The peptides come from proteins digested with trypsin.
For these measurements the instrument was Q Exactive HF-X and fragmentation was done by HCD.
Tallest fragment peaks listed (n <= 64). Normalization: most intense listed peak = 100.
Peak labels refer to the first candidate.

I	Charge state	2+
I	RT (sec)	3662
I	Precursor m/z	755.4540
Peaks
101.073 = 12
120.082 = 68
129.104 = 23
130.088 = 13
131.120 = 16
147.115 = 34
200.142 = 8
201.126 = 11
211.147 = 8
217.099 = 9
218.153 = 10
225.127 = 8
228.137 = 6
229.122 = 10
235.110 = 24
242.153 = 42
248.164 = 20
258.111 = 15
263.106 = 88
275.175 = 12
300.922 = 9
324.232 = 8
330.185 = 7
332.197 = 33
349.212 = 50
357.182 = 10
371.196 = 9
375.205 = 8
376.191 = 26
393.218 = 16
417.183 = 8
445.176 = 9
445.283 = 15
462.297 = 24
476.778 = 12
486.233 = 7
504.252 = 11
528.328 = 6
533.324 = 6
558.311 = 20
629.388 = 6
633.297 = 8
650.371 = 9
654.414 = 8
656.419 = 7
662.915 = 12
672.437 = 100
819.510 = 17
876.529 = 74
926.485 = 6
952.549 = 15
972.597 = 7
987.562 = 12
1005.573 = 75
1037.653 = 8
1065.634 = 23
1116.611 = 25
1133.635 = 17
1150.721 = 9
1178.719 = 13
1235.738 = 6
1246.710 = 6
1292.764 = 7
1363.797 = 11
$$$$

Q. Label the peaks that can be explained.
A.
y1: 147.115
y2: 218.153
y3: 275.175
y4: 332.197
y5: 445.283
y10: 972.597
y13^2: 662.915
b9: 952.549
b9^2: 476.778
b10: 1065.634
b10^2: 533.324
b11: 1178.719
b12: 1235.738
b13: 1292.764
b14: 1363.797
y1-H2O: 129.104
y1-NH3: 130.088
y2-H2O: 200.142
y2-NH3: 201.126
a11: 1150.721
internal-IGG: 228.137
internal-PFVAI: 528.328
imm. F: 120.082

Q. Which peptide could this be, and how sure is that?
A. ANPVRPFVAIIGGAK
Conf.: almost certain, 99%
Alternatives: n/a

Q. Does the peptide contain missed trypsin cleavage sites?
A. It has none.

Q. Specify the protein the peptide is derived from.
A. Phosphoglycerate kinase (pgk, A0AB35G0F9, Leuconostoc gelidum), residues 194 to 208; it is shared, with other genes numbering 1.